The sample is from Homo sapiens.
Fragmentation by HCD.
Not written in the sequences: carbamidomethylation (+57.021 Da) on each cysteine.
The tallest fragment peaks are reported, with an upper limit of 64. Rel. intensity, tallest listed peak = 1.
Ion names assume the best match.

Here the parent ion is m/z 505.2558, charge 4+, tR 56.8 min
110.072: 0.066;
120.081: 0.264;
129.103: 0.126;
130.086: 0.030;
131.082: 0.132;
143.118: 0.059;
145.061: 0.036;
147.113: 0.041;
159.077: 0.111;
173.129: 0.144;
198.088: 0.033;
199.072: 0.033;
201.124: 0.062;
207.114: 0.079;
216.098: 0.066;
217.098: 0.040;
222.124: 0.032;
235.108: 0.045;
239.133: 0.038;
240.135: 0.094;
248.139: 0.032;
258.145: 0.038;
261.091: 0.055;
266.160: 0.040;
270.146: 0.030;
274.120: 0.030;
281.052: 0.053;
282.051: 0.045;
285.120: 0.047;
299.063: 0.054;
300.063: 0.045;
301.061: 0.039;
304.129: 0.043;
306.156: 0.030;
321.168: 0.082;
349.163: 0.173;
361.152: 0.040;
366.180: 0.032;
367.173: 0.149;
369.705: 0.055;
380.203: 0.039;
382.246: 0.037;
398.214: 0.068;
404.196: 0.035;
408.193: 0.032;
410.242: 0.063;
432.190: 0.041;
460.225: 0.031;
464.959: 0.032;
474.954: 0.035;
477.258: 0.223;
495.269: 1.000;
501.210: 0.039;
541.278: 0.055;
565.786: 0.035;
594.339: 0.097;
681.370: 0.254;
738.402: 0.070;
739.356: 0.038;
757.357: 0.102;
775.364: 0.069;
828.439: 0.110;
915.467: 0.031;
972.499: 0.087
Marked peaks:
147.113	y1 +K
398.214	y4 +GGH
495.269	y5 +P
248.139	y5²⁺
594.339	y6 +V
681.370	y7 +S
828.439	y8 +F
915.467	y9 +S
972.499	y10 +G
565.786	y12²⁺ +SA
258.145	b2 +[Acetyl]-SK
775.364	b7
129.103	y1-H2O
130.086	y1-NH3
266.160	y2-H2O
380.203	y4-H2O
240.135	b2-H2O
410.242	b4-H2O
541.278	b5-H2O
757.357	b7-H2O
131.082	internal SA-CO
145.061	internal GS
159.077	internal SA
173.129	internal SI-CO
198.088	internal SAG-H2O
201.124	internal SI
207.114	internal SF-CO
216.098	internal SAG
217.098	internal SF-H2O
235.108	internal SF
261.091	internal ME
349.163	internal PGGH
110.072	imm(H)
120.081	imm(F)
Sequences that fit:
  [Acetyl]-SKGLMESISAGSFSVPGGHK (prob. 0.99)
Theoretical neutral mass: 2016.9939 Da | Precursor error: +0.1 ppm | Share of listed intensity explained: 71% | Protein match: Guanylate-binding protein 6 (GBP6, Q6ZN66) | Residues: 414-433 | Organism: Homo sapiens | Observed mass: 2016.994 Da | Stretches of unproven order: S1-K2, G3-S7, S9-A10, G17-H19